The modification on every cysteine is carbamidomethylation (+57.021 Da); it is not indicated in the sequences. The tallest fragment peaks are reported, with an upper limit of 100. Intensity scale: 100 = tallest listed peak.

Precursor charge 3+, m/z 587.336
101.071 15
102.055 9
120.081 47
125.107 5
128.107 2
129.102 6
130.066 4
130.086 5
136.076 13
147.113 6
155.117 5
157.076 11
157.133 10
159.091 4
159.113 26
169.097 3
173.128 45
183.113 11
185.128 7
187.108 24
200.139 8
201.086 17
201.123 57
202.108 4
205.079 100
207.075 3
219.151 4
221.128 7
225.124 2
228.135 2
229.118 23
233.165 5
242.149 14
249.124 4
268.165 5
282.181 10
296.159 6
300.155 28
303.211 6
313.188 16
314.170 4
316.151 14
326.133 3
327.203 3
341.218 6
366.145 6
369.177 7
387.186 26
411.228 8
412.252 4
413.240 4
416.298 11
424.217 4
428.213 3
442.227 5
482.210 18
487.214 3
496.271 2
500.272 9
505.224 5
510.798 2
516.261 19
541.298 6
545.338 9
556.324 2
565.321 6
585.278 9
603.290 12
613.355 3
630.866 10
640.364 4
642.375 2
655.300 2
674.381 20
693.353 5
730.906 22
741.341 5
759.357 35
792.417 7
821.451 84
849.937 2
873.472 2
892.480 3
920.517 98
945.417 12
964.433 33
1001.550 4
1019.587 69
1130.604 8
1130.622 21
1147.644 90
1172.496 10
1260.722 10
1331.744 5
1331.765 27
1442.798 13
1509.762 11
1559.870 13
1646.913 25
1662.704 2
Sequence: LSVEAIQVVFEELRK (firm, 99%)
Modified residues: none; Formula: C80H134N20O24; Monoisotopic mass: 1758.9880 Da; Cleavages seen: 14 of 14; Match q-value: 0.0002; Organism: Danio rerio; Measured neutral mass: 1758.986 Da; Order not fixed by the main ion series: none
Peak labels: 920.52 (y(7)+) | 1147.64 (y(9)+) | 821.45 (y(6)+) | 1019.59 (y(8)+) | 201.12 (b(2)+) | 120.08 (imm. F) | 173.13 (a(2)+) | 300.16 (int. VEA) | 1331.77 (y(11)+) | 159.11 (int. SV-CO) | 387.19 (int. SVEA) | 1646.91 (y(14)+) | 187.11 (int. SV) | 229.12 (int. VE) | 730.91 (y(12)++) | 1130.62 (y(9)-NH3+) | 674.38 (y(5)+) | 201.09 (int. EA) | 313.19 (int. AIQ) | 101.07 (imm. Q) | 316.15 (int. SVE) | 242.15 (int. IQ) | 1559.87 (y(13)+) | 1442.80 (y(12)-H2O+) | 183.11 (b(2)-H2O+) | 416.30 (y(3)+) | 1260.72 (y(10)+) | 282.18 (b(3)-H2O+) | 157.13 (int. AI-CO) | 630.87 (y(10)++) | 500.27 (b(5)+) | 545.34 (y(4)+) | 102.06 (imm. E) | 411.23 (y(6)++) | 200.14 (y(3)-NH3++) | 185.13 (int. AI) | 296.16 (int. EAI-H2O) | 147.11 (y(1)+) | 565.32 (y(9)-H2O++) | 303.21 (y(2)+) | 129.10 (y(1)-H2O+) | 341.22 (int. IQV) | 505.22 (int. VFEE) | 442.23 (int. EAIQ) | 130.09 (y(1)-NH3+) | 412.25 (int. AIQV) | 413.24 (int. VEAI) | 314.17 (int. EAI) | 613.36 (b(6)+) | 169.10 (int. SV-H2O) | 327.20 (int. QVV) | 228.14 (int. QV)

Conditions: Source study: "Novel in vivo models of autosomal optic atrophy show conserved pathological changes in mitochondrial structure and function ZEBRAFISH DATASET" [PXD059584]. The origin of the sample is Danio rerio. Sample details: material: larval heads. Protein digestion was performed with trypsin. Instrument = Q Exactive. Charge deconvolution was applied to those fragments whose charge was readable.